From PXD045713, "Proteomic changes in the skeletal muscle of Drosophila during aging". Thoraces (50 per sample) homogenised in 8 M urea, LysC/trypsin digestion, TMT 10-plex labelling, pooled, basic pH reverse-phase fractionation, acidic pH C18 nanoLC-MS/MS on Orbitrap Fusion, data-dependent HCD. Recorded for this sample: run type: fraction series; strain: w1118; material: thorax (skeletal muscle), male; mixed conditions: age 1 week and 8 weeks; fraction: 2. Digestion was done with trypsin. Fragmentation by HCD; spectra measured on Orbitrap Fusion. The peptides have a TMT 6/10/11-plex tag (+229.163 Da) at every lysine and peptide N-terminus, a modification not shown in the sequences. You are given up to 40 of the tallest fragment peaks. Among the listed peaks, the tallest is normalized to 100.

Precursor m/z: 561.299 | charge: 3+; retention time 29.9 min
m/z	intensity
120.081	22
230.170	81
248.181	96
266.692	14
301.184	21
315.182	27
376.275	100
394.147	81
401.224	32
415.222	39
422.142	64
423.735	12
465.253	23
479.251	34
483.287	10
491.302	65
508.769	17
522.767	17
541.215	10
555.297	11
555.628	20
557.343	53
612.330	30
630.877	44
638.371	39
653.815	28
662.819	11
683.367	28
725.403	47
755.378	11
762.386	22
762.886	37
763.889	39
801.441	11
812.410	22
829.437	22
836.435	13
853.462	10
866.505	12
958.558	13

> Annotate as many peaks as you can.
y1 +K (376.275), y2 +D (491.302), y3 +F (638.371), y4 +S (725.403), y5 +Q (853.462), b3++ +RNE (315.182), b5 +AE (829.437), b5++ (415.222), b6++ +Q (479.251), b7++ +S (522.767), b9++ +FD (653.815), y5-NH3 (836.435), b2-NH3 (483.287), b3-NH3 (612.330), b4-NH3 (683.367), b5-NH3 (812.410), a5 (801.441), precursor-H2O+++ (555.297), precursor-NH3+++ (555.628), immonium F (120.081), whole tag (230.170)

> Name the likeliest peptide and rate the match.
RNEAEQSFDK (0.99)

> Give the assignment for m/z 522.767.
What appears at m/z 522.767 is b7++, namely the first 7 residues (RNEAEQS), charge 2+.